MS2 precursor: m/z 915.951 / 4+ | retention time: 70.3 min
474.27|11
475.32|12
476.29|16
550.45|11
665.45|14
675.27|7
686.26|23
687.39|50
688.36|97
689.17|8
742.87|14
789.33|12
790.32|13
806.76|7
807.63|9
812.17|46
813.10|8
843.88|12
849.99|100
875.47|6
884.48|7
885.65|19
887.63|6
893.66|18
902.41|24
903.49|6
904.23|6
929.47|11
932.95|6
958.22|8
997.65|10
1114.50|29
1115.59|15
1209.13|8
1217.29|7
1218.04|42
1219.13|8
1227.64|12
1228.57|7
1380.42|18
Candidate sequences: {"(+229.16)-SASAENIPDLPC(+125.05)DHSGVEGAAGELC(+125.05)PERK(+229.16)": "99%"}
Mods: a TMT 6/10/11-plex tag on the N-terminus, N-ethylmaleimide on C12, N-ethylmaleimide on C25 and a TMT 6/10/11-plex tag on K29
Formula: C149[13C]8H248N40[15N]2O54S2
Calculated mass: 3659.7602 Da
Protein: Biotin--protein ligase (Hlcs, Q920N2)
Location: 122-150
Taxon: Mus musculus
Measured neutral mass: 3659.775 Da
Order taken from the database: S1-S3, A4-E5, P8-D9, P11-D13, G16-V17, G19-E23, L24-K29
Fragment annotation: b3 (475.32), y6²⁺ (550.45), y16³⁺ (665.45), b5 (675.27), y11²⁺ (742.87), b6 (789.33), y12²⁺ (807.63), y19³⁺ (812.17), y20³⁺ (849.99), b7-H2O (884.48), y14²⁺ (885.65), b7 (902.41), b7 isotope (903.49), y15²⁺ (929.47), y23³⁺ (958.22), y16²⁺ (997.65), b9 (1114.50), b9 isotope (1115.59), y19²⁺ (1218.04), b10 (1227.64), y22²⁺ (1380.42)

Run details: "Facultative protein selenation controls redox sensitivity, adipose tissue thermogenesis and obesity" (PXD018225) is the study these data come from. The material is from Mus musculus. Protease for the digest: trypsin. The peptide ions were fragmented by CID; the mass spectrometer was LTQ Orbitrap Velos. Fragment masses are of low resolution, good to about 0.5 m/z.